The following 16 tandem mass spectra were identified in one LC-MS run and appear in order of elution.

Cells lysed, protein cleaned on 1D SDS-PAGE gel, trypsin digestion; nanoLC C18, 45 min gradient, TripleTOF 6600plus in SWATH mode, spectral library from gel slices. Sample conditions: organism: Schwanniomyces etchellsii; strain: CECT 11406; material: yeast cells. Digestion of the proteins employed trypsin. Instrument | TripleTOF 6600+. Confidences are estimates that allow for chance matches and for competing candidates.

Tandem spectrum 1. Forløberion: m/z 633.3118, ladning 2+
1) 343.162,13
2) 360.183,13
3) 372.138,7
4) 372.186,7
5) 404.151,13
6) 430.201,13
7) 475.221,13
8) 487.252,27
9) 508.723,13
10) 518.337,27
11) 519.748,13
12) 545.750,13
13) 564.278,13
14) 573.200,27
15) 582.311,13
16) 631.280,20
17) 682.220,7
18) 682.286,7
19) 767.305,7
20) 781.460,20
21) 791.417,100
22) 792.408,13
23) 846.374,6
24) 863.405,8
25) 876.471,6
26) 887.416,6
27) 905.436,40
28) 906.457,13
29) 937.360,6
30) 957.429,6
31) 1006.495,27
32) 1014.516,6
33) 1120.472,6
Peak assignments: y6 = 791.417 | y8 +TN = 1006.495 | b5 = 475.221 | b8 +PYQ = 863.405 | b4-H2O = 343.162 | b8-NH3 = 846.374
Candidates:
- ASTTNPYQQQK - 90%
Precursor mass error: +3.4 ppm | Share of listed intensity explained: 32% | Cleavages seen: 3 of 10 | Precursor neutral mass: 1264.609 Da | Order not fixed by the main ion series: A1-T3, T4-N5, P6-Q8, Q9-K11

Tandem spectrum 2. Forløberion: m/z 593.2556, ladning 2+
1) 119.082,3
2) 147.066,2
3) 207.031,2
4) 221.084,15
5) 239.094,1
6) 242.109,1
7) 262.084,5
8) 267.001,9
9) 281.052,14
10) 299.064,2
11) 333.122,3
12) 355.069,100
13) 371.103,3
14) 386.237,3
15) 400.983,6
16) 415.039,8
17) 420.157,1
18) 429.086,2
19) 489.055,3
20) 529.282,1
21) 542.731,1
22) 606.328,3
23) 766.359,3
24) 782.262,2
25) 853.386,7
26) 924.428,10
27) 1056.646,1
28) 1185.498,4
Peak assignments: y4 = 386.237 | y6 +GY = 606.328 | y7 +C(+57.02) = 766.359 | y8 +S = 853.386 | y9 +A = 924.428 | y10^2 +C(+57.02) = 542.731 | b2 +TC(+57.02) = 262.084 | b3 +A = 333.122 | b4 +S = 420.157 | b7-H2O = 782.262 | parent = 1185.498
Candidates:
- TC(+57.02)ASC(+57.02)GYPAAK - 99%
Precursor mass error: +1.0 ppm | Share of listed intensity explained: 20% | Cleavages seen: 6 of 10 | Precursor neutral mass: 1184.497 Da | Order not fixed by the main ion series: G6-Y7, P8-K11

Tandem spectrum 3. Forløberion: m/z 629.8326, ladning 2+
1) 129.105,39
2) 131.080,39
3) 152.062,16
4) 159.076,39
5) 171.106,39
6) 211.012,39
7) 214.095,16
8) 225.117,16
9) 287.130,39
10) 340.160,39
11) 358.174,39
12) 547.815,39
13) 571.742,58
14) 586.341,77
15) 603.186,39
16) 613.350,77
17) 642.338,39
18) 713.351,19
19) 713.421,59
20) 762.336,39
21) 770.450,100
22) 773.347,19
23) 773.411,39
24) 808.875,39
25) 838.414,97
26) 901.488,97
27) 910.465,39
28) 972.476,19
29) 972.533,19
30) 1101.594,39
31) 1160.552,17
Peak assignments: y6 = 713.421 | y7 +G = 770.450 | y8 +M = 901.488 | y9 +A = 972.533 | b2 +SA = 159.076 | b4 +AG = 287.130 | b5 +A = 358.174 | b5-H2O = 340.160 | a2 = 131.080
Candidates:
- SAAGAMGPELARK - 90%
Precursor mass error: +0.5 ppm | Share of listed intensity explained: 35% | Cleavages seen: 5 of 12 | Precursor neutral mass: 1257.651 Da | Order not fixed by the main ion series: S1-A2, A3-G4, P8-K13

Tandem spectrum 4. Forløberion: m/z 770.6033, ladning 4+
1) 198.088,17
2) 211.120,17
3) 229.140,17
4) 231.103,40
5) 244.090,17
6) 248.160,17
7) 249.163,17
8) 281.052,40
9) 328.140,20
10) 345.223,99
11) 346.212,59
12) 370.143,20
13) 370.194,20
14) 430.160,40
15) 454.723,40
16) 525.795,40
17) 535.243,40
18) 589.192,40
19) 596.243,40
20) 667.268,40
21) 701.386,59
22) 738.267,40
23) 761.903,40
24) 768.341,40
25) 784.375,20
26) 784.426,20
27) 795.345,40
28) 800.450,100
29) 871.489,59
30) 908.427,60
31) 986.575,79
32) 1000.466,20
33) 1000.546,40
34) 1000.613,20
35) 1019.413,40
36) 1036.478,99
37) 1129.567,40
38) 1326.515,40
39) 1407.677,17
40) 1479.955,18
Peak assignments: y2 +TK = 248.160 | y6 = 701.386 | y7 +V = 800.450 | y8 +A = 871.489 | y9 +E = 1000.546 | y10 +E = 1129.567 | b5 = 596.243 | b6 +A = 667.268 | b7 +Q = 795.345 | b8 +L = 908.427 | b8^2 = 454.723 | b9 +Q = 1036.478 | b13^2 = 768.341 | GDQE internal = 430.160
Candidates:
- HQDSQAQLQQQNEDGDQEEAVEQVPTK - 90%
Precursor mass error: +2.5 ppm | Share of listed intensity explained: 46% | Cleavages seen: 12 of 26 | Precursor neutral mass: 3078.384 Da | Order not fixed by the main ion series: H1-Q5, Q10-E13, D14-Q17, E22-P25, T26-K27

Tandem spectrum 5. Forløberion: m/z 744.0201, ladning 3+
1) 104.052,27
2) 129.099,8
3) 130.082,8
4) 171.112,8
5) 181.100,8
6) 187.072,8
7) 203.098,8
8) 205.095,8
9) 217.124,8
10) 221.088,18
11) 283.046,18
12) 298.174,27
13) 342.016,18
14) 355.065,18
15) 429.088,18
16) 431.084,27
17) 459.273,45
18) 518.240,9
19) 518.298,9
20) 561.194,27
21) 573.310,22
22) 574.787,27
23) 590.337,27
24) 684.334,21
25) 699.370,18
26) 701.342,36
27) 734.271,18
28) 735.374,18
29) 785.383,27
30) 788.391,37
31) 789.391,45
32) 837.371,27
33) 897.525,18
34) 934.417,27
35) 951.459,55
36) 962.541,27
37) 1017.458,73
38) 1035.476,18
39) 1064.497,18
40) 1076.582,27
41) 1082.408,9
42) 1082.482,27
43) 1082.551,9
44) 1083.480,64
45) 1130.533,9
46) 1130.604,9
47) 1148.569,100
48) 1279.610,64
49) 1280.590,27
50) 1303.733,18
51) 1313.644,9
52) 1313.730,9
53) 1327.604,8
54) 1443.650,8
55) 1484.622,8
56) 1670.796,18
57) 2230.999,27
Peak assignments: y5 = 573.310 | y7 +SQ = 788.391 | y8 +Y = 951.459 | y9 +M = 1082.482 | b8 = 837.371 | b9 +P = 934.417 | b10 +T = 1035.476 | b10^2 = 518.240 | b11 +L = 1148.569 | b11^2 = 574.787 | b12 +M = 1279.610 | y6-NH3 = 684.334 | y9-H2O = 1064.497 | b10-H2O = 1017.458 | b11-H2O = 1130.533 | immonium M = 104.052
Candidates:
- KGQSYGTDPTLMYSQNPQSK - 90%
Precursor mass error: +0.6 ppm | Share of listed intensity explained: 42% | Cleavages seen: 7 of 19 | Precursor neutral mass: 2229.038 Da | Order not fixed by the main ion series: K1-D8, S14-Q15, N16-K20

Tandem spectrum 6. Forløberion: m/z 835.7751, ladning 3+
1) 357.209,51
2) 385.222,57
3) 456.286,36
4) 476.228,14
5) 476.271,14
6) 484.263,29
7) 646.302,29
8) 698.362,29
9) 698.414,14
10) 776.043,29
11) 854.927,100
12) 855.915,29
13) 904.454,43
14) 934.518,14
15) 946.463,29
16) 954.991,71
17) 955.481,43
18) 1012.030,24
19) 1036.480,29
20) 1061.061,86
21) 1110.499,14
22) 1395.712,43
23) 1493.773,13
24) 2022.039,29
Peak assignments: y11 = 1395.712 | y11^2 = 698.362 | y14^2 +PTD = 854.927 | y15^2 +V = 904.454 | y16^2 +T = 954.991 | y17 +I = 2022.039 | y18^2 +V = 1061.061 | b7 = 698.414 | y16-NH3^2 = 946.463
Candidates:
- VEGVVITVPTDFHAHQREELTK - 90%
Precursor mass error: +0.5 ppm | Share of listed intensity explained: 51% | Cleavages seen: 6 of 21 | Precursor neutral mass: 2504.303 Da | Order not fixed by the main ion series: V1-V4, P9-D11, F12-K22

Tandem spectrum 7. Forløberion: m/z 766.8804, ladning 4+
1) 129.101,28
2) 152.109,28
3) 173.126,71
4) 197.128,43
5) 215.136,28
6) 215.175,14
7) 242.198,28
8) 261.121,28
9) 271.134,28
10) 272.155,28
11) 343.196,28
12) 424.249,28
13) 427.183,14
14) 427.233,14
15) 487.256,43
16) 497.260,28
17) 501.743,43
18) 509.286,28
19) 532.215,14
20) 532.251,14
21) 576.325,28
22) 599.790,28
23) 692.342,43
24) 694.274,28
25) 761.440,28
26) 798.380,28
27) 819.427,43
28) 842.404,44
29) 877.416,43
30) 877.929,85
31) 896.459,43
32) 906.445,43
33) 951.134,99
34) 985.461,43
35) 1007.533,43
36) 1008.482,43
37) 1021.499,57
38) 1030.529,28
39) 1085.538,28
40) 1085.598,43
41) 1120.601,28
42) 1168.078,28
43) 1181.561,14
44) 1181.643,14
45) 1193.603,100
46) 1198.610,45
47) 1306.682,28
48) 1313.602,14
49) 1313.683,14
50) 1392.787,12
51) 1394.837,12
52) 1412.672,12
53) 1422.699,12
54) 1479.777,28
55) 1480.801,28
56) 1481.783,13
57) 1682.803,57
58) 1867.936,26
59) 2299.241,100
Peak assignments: y8 = 1030.529 | y9 +Y = 1193.603 | y10 +I = 1306.682 | y13^2 +DSS = 798.380 | y14 +S = 1682.803 | y15^2 +A = 877.416 | b2 +LT = 215.136 | b3 +Q = 343.196 | b8^2 = 501.743 | b10 +PV = 1198.610 | b10^2 = 599.790 | b2-H2O = 197.128 | b10-NH3 = 1181.561 | MERD internal = 532.215
Candidates:
- LTQQMERDPVLASDSSIYDLNKEQQR - 90%
Precursor mass error: -0.2 ppm | Share of listed intensity explained: 26% | Cleavages seen: 10 of 25 | Precursor neutral mass: 3063.492 Da | Order not fixed by the main ion series: L1-T2, Q4-D8, P9-V10, D14-S16, D19-R26

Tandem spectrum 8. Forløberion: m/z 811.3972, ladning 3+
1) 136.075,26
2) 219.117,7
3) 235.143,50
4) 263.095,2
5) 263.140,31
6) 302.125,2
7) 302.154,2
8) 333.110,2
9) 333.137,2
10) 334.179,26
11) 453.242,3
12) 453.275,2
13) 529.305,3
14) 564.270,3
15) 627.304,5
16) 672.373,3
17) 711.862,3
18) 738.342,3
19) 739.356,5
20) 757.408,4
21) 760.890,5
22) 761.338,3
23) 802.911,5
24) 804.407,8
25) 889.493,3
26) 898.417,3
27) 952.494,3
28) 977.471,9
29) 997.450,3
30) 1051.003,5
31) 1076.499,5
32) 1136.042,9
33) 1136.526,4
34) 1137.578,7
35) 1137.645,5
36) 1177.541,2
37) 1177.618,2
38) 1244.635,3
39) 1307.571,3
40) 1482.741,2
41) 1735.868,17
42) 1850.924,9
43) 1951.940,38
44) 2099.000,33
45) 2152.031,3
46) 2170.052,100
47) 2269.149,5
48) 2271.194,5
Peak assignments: y6 = 738.342 | y13^2 = 760.890 | y14^2 +S = 804.407 | y15 +Q = 1735.868 | y17 +TD = 1951.940 | y18 +F = 2099.000 | y19 +A = 2170.052 | b2 +YV = 263.140 | b3 +A = 334.179 | y19-H2O = 2152.031 | a2 = 235.143 | immonium Y = 136.075
Candidates:
- YVAFTDQSVERPSTLSEYSPR - 90%
Precursor mass error: +1.7 ppm | Share of listed intensity explained: 70% | Cleavages seen: 7 of 20 | Precursor neutral mass: 2431.170 Da | Order not fixed by the main ion series: Y1-V2, T5-D6, V9-L15, S16-R21

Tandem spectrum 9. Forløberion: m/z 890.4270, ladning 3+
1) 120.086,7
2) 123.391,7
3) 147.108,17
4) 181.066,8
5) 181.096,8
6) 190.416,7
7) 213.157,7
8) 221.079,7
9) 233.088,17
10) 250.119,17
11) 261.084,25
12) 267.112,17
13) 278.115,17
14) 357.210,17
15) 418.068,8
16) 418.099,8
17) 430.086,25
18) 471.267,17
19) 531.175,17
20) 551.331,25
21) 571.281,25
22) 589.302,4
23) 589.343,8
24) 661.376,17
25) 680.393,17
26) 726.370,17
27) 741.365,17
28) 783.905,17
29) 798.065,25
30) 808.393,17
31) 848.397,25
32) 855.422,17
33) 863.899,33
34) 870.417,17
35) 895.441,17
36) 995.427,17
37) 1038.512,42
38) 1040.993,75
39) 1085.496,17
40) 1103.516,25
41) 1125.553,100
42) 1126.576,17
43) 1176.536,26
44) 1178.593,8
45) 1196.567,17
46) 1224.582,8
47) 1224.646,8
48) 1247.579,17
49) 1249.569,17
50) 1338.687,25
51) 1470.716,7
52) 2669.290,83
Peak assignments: y4 = 551.331 | y8 = 1038.512 | y9 +S = 1125.553 | y10 +V = 1224.646 | y11 +N = 1338.687 | y17^2 = 1040.993 | y20^2 +PTI = 1196.567 | y20^3 = 798.065 | b2 +YN = 278.115 | b5 +PTI = 589.302 | b6 +H = 726.370 | b9 +EFT = 1103.516 | b2-NH3 = 261.084 | b5-H2O = 571.281 | b9-H2O = 1085.496 | a2 = 250.119 | parent = 2669.290 | HE internal = 267.112
Candidates:
- YNPTIHEFTPMNVSTEQEFTKR - 90%
Precursor mass error: +0.0 ppm | Share of listed intensity explained: 53% | Cleavages seen: 9 of 21 | Precursor neutral mass: 2668.259 Da | Order not fixed by the main ion series: Y1-N2, P3-I5, E7-T9, P10-M11, T15-E18, F19-R22

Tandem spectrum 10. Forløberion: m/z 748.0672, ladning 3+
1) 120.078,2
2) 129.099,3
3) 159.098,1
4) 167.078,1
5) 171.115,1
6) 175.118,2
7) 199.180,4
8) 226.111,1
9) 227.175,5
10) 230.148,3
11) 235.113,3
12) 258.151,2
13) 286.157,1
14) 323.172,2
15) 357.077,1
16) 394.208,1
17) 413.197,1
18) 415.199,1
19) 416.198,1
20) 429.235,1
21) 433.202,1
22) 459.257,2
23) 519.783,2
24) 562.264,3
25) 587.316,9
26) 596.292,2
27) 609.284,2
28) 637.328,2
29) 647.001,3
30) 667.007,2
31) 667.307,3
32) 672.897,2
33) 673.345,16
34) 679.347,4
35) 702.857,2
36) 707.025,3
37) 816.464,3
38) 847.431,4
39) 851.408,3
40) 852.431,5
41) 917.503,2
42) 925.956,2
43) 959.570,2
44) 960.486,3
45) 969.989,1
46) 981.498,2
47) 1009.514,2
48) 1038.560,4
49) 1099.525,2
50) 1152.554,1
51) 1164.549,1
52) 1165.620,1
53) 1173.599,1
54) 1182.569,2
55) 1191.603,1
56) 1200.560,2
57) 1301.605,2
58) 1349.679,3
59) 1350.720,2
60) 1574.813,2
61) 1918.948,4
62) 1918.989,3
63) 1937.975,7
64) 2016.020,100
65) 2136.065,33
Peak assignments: y1 +R = 175.118 | y5 = 587.316 | y7 +TK = 816.464 | y8 +T = 917.503 | y8^2 = 459.257 | y10 +FT = 1165.620 | y15^2 = 847.431 | y17 +PQ = 1918.948 | y18 +P = 2016.020 | b2 +II = 227.175 | a2 = 199.180 | TK internal = 230.148 | PPQ internal = 323.172 | PPQA internal = 394.208 | immonium F = 120.078
Candidates:
- IIPPQAWSPSFTTTKPVSER - 90%
Precursor mass error: +0.2 ppm | Share of listed intensity explained: 49% | Cleavages seen: 8 of 19 | Precursor neutral mass: 2241.180 Da | Order not fixed by the main ion series: P4-Q5, A6-S10, F11-T12, T14-K15, P16-E19

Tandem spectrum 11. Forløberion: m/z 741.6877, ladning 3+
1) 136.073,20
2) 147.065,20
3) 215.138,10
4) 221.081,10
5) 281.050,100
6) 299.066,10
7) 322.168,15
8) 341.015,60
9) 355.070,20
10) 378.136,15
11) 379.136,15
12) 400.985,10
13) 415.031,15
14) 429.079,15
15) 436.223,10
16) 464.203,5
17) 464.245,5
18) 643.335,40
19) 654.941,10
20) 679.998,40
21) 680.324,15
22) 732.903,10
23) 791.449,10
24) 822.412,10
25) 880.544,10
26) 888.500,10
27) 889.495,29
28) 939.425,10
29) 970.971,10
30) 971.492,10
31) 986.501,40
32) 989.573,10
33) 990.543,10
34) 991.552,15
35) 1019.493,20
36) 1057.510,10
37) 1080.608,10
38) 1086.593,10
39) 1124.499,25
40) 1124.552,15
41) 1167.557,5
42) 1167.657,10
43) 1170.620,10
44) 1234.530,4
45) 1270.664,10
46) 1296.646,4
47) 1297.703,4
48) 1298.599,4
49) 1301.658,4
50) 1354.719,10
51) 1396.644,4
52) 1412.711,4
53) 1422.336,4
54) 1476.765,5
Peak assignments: y5 = 643.335 | y5^2 = 322.168 | y7^2 +ID = 436.223 | y16^2 = 970.971 | y17^2 +P = 1019.493 | y17^3 = 679.998 | b10 = 1124.499
Candidates:
- ANPPHSDYELIDIDPHFSR - 90%
Precursor mass error: +0.9 ppm | Share of listed intensity explained: 20% | Cleavages seen: 5 of 18 | Precursor neutral mass: 2222.041 Da | Order not fixed by the main ion series: A1-N2, P4-L10, I11-D12, I13-D14, P15-R19

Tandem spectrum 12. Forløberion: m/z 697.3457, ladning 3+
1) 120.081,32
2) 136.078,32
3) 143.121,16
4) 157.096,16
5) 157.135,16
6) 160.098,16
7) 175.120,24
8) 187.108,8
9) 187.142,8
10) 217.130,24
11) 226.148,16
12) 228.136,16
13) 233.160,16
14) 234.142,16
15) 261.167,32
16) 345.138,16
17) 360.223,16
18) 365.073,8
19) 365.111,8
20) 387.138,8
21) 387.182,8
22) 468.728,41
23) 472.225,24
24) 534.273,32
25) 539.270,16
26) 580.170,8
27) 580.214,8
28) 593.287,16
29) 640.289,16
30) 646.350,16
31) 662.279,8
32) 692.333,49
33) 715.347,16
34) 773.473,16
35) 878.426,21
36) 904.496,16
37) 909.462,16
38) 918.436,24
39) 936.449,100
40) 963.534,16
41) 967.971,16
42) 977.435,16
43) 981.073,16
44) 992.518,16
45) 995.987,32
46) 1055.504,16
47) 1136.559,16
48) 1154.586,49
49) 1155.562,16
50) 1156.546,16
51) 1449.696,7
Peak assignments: y1 +R = 175.120 | y4 +PFD = 534.273 | y6 +SA = 692.333 | y8 +PF = 936.449 | y8^2 = 468.728 | y17^2 = 995.987 | b2 +VG = 157.096 | b8 = 878.426 | b10 +LY = 1154.586 | y8-H2O = 918.436 | b10-H2O = 1136.559 | immonium F = 120.081 | immonium Y = 136.078
Candidates:
- VGSLDDKYLYPFSAPFDR - 90%
Precursor mass error: -0.2 ppm | Share of listed intensity explained: 45% | Cleavages seen: 7 of 17 | Precursor neutral mass: 2089.015 Da | Order not fixed by the main ion series: S3-Y8, L9-Y10, P11-F12, S13-A14, P15-D17

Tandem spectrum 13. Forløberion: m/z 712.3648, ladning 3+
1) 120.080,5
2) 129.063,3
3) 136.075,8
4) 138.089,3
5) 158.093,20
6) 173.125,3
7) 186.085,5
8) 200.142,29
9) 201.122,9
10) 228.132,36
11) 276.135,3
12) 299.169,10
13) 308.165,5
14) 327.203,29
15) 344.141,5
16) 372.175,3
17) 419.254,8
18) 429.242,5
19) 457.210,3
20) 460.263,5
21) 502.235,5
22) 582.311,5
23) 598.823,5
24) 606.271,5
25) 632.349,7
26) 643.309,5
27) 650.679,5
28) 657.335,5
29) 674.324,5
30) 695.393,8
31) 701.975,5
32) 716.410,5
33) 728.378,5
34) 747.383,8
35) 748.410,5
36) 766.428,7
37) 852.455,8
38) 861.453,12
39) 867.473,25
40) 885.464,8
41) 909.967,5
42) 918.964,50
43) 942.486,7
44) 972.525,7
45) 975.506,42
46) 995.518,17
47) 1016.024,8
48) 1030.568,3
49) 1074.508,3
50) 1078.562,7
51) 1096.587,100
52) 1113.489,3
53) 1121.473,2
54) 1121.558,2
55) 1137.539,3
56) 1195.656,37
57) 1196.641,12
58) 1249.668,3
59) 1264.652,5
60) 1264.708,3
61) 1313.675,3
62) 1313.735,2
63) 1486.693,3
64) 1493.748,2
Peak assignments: y6 = 716.410 | y9 +ADK = 1030.568 | y11 +SF = 1264.652 | y13 +TQ = 1493.748 | y13^2 = 747.383 | y15^2 +DL = 861.453 | y16^2 +D = 918.964 | y17^2 +L = 975.506 | b2 +NA = 186.085 | b3 +L = 299.169 | y8-NH3 = 942.486 | y15-H2O^2 = 852.455 | y16-H2O^2 = 909.967 | a2 = 158.093 | LDD internal = 344.141 | immonium F = 120.080
Candidates:
- NALDDLTQSFADKTHALFK - 90%
Precursor mass error: +1.4 ppm | Share of listed intensity explained: 29% | Cleavages seen: 7 of 18 | Precursor neutral mass: 2134.073 Da | Order not fixed by the main ion series: N1-A2, D5-L6, T7-Q8, S9-F10, A11-K13, T14-K19
Likely co-fragmented peptide: NLVTQTALYIMR, charge 2, m/z 711.89; its peaks: b2 = 228.132 | b3 = 327.203 | y5 = 695.393 | y6 = 766.428 | y7 = 867.473

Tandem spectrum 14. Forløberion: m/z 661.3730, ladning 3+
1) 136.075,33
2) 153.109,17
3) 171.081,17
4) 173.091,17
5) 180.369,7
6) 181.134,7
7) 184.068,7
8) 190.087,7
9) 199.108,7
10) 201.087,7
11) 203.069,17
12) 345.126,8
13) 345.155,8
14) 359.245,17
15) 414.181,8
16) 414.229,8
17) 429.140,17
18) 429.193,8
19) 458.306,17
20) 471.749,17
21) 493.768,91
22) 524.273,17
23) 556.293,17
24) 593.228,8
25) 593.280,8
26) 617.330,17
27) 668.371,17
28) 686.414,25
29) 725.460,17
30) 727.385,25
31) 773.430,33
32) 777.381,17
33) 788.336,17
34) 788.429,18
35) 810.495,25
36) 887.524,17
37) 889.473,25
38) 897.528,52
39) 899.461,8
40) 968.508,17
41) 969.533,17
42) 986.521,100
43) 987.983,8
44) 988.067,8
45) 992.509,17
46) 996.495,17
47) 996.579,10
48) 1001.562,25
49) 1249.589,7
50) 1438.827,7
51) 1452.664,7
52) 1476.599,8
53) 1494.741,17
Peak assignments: y3 +LAR = 359.245 | y4 +V = 458.306 | y7 +SDQ = 788.429 | y8 +T = 889.473 | y9 +P = 986.521 | y9^2 = 493.768 | b8 = 897.528 | b9 +V = 996.579 | y9-H2O = 968.508
Candidates:
- WLVQVTGLVPTSDQVLAR - 90%
Precursor mass error: -1.3 ppm | Share of listed intensity explained: 36% | Cleavages seen: 6 of 17 | Precursor neutral mass: 1981.097 Da | Order not fixed by the main ion series: W1-L8, S12-Q14, L16-R18

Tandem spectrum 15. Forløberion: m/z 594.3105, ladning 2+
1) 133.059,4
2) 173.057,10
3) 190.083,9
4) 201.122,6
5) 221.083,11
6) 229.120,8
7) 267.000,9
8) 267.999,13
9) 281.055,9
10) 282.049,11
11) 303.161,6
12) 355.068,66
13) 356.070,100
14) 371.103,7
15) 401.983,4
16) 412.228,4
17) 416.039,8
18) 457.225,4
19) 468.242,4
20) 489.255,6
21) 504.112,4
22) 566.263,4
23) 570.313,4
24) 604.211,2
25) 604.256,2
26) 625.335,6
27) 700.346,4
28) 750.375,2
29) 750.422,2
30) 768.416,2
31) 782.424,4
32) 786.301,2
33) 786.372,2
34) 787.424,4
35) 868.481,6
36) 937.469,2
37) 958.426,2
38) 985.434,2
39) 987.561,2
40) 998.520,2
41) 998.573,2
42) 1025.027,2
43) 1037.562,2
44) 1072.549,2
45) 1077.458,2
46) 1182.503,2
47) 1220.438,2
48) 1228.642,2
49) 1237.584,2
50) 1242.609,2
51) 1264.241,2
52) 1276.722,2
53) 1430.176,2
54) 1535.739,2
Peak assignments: y1 +N = 133.059 | y2 +G = 190.083 | y3 +I = 303.161 | y5 +SV = 489.255 | b2 +DI = 229.120 | b4 +LD = 457.225 | b5 +L = 570.313 | b7 +ES = 786.372 | b9 +VI = 998.520 | y2-NH3 = 173.057 | b10-H2O = 1037.562 | a2 = 201.122
Candidates:
- DILDLESVIGN - 90%
Precursor mass error: -1.4 ppm | Share of listed intensity explained: 16% | Cleavages seen: 8 of 10 | Precursor neutral mass: 1186.606 Da | Order not fixed by the main ion series: D1-I2, L3-D4

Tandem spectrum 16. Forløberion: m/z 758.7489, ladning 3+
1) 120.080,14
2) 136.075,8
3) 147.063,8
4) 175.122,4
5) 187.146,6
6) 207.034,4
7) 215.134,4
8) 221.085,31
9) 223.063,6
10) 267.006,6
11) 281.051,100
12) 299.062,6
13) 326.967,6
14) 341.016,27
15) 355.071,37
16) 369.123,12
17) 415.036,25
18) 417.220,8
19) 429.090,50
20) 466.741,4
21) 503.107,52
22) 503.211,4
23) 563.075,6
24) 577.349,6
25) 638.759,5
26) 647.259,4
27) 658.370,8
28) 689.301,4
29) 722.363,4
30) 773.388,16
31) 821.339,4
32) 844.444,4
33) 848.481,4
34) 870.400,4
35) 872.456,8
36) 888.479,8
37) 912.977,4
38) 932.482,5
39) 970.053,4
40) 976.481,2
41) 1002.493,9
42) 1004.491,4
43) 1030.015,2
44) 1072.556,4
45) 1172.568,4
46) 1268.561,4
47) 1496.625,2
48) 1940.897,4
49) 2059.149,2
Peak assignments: y3 +NQR = 417.220 | y5 +QI = 658.370 | y6 +D = 773.388 | y7 +V = 872.456 | y9 +SL = 1072.556 | y17^2 = 970.053 | immonium Y = 136.075
Candidates:
- TAYPLLTLSLESLVDQINQR - 90%
Precursor mass error: -0.8 ppm | Share of listed intensity explained: 10% | Cleavages seen: 6 of 19 | Precursor neutral mass: 2273.225 Da | Order not fixed by the main ion series: T1-Y3, P4-E11, S12-L13, Q16-I17, N18-R20